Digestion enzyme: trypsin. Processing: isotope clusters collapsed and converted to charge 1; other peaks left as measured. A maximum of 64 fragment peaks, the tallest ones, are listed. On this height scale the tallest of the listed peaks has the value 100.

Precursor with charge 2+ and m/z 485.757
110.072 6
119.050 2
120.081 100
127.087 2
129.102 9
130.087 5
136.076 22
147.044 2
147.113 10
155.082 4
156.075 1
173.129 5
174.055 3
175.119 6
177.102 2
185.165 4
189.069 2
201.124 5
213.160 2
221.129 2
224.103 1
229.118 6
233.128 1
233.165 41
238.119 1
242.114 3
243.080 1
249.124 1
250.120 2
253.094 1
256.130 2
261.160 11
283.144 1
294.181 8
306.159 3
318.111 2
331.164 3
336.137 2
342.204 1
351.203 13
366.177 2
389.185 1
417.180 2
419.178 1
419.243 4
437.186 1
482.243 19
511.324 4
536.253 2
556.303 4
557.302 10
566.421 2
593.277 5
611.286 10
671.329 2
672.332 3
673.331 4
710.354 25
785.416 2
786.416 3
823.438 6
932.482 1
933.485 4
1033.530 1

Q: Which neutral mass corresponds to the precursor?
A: 969.499 Da. Working: subtract the proton mass 1.00728 from the m/z, then multiply by 2.

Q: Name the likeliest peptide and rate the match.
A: FLVEMGFK - 0.99

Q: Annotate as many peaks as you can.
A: 120.081 Imm-F; 129.102 y1-H2O; 130.087 y1-NH3; 147.113 y1; 185.165 int LV-CO; 189.069 int MG; 201.124 int VE-CO; 213.160 int LV; 229.118 int VE; 233.165 a2; 261.160 b2; 294.181 y2; 318.111 int EMG; 336.137 int MGF; 342.204 int LVE; 351.203 y3; 417.180 int VEMG; 482.243 y4; 593.277 y5-H2O; 611.286 y5; 710.354 y6; 823.438 y7

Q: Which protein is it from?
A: Protein Gawky isoform X1 (LOC118264424, A0A2H1WL85, Spodoptera frugiperda), residues 742 to 749 (not unique: other genes encoding it, 1).

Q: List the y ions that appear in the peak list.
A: y1, y2, y3, y4, y5, y6 and y7.